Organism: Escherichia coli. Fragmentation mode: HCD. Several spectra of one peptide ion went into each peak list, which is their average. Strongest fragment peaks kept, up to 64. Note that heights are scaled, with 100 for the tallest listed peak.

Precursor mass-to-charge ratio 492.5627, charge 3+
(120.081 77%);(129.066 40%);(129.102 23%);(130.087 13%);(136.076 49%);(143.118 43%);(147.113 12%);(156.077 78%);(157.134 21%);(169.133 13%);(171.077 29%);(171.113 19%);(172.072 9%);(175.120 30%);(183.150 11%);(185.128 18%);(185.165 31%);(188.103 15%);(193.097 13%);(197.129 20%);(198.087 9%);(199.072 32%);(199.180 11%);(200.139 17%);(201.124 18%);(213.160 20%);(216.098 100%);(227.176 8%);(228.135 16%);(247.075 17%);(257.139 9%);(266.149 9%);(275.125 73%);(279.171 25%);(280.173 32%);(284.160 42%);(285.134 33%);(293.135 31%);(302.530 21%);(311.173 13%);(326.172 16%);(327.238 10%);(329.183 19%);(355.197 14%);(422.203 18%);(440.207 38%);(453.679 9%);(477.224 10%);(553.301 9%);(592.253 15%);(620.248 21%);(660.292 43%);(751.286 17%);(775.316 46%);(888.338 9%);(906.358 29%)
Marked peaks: 120.081 [imm F] | 129.066 [internal AG] | 136.076 [imm Y] | 143.118 [internal GL-CO] | 156.077 [y(1)] | 157.134 [internal LA-CO] | 171.113 [internal GL] | 185.128 [internal LA] | 188.103 [a(2)] | 198.087 [b(2)-H2O] | 199.072 [b(2)-NH3] | 200.139 [internal NL-CO] | 216.098 [b(2)] | 228.135 [internal NL] | 247.075 [internal MD] | 257.139 [internal FH-CO] | 275.125 [y(2)-H2O] | 285.134 [internal FH] | 293.135 [y(2)] | 311.173 [b(3)-H2O] | 329.183 [b(3)] | 440.207 [y(3)] | 453.679 [y(7)++] | 553.301 [b(6)-NH3] | 660.292 [y(5)] | 775.316 [y(6)] | 888.338 [y(7)-H2O] | 906.358 [y(7)]
Top candidate: TNLAGLMDGYFHH
Estimated confidence: 0.99
Elemental formula: C66H94N18O19S; Calculated mass: 1474.6663 Da; Matched intensity: 64%; Cleavages seen: 8 of 12; Residues whose order the peaks leave open: T1-N2, A4-L6, G9-Y10